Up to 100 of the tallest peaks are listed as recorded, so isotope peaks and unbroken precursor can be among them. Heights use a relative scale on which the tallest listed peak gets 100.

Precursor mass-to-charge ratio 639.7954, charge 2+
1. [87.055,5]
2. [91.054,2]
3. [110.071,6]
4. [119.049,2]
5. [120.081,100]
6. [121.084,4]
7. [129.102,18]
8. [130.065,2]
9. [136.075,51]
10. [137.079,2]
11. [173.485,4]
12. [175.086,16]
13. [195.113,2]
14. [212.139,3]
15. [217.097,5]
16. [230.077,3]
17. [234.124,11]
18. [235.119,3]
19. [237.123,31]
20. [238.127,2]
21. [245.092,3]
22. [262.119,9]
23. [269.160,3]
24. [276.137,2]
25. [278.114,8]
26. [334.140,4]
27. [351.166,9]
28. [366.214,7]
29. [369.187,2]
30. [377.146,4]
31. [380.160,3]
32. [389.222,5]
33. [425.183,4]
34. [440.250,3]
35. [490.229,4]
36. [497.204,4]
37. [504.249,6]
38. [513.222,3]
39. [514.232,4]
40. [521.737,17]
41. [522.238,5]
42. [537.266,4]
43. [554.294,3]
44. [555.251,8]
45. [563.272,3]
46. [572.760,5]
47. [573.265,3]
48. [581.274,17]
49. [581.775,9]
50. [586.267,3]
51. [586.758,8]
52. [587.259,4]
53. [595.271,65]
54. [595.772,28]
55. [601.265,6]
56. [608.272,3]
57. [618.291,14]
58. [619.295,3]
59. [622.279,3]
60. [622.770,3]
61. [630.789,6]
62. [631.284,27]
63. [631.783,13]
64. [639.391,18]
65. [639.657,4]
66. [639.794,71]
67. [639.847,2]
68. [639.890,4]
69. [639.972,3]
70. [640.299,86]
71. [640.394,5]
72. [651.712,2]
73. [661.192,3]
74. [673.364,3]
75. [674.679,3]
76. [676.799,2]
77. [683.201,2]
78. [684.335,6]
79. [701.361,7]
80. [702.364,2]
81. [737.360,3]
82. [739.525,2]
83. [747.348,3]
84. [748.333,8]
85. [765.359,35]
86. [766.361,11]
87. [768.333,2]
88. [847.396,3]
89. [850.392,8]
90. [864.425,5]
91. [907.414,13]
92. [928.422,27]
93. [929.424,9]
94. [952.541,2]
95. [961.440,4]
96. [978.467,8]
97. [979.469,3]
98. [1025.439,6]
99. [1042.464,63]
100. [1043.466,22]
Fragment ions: immonium F = 120.081; precursor^2+ = 639.794; b(9)^2+ = 595.271; b(8) = 1042.464; immonium Y = 136.075; b(6) = 765.359; y(2) = 237.123; b(9)^2+ M+1 = 595.772; precursor-NH3^2+ = 631.284; b(7) = 928.422; b(8) M+1 = 1043.466; b(8)^2+ = 521.737; b(5) = 618.291; precursor-NH3^2+ M+1 = 631.783; internal-NF-CO = 234.124; b(6) M+1 = 766.361; b(7) M+1 = 929.424; internal-NF = 262.119; y(3) = 351.166; b(8)-CH4SO = 978.467; b(6)-NH3 = 748.333; internal-YN = 278.114; b(9)-NH3^2+ = 586.758; b(6)-CH4SO = 701.361; b(4) = 504.249; precursor-H2O^2+ = 630.789; b(8)-NH3 = 1025.439; b(5)-NH3 = 601.265; b(7)-CH4SO = 864.425; b(3) = 389.222; b(8)^2+ M+1 = 522.238; immonium N = 87.055; b(9)-NH3^2+ M+1 = 587.259; y(4)-NH3 = 497.204; immonium F M+1 = 121.084; internal-NFY = 425.183; internal-DNF = 377.146; y(3)-NH3 = 334.140; internal-LDNF = 490.229; y(4) = 514.232; b(8)-CH4SO M+1 = 979.469; internal-DN = 230.077; b(2)-CH4SO = 212.139; a(6) = 737.360; b(5)-CH4SO = 554.294; b(4)-CH4SO = 440.250; b(9)-H2O^2+ = 586.267; b(5) M+1 = 619.295; b(8)-NH3^2+ = 513.222; b(6)-H2O = 747.348; immonium Y M+1 = 137.079; b(6)-CH4SO M+1 = 702.364; b(2) = 276.137; y(2) M+1 = 238.127
Candidates:
1. KM[Oxidation]LDNFYNFA: very strong, 99%
Modified residues: oxidation on M2; Formula: C59H83N13O17S; Calculated mass: 1277.5751 Da; Precursor error: +0.9 ppm; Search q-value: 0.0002; Source protein: Protein Hikeshi (HIKESHI, Q53FT3); Protein positions: 144-153; Protein's organism: Homo sapiens; Neutral mass: 1277.576 Da; Residues whose order the peaks leave open: K1-M2

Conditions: Sample organism: Homo sapiens. The sample: run type: fraction series; strain: SK-N-MC expressing HLA-A*02:01; material: cells; health: Ewing sarcoma; treatment: interferon gamma; dose: 100 IU/mL; time: 24 h; extract: HLA class I peptides (bb7.2 immunoprecipitation); fraction: 6. Take into account that no protease digestion was applied to these peptides. Instrument: Orbitrap Fusion, HCD.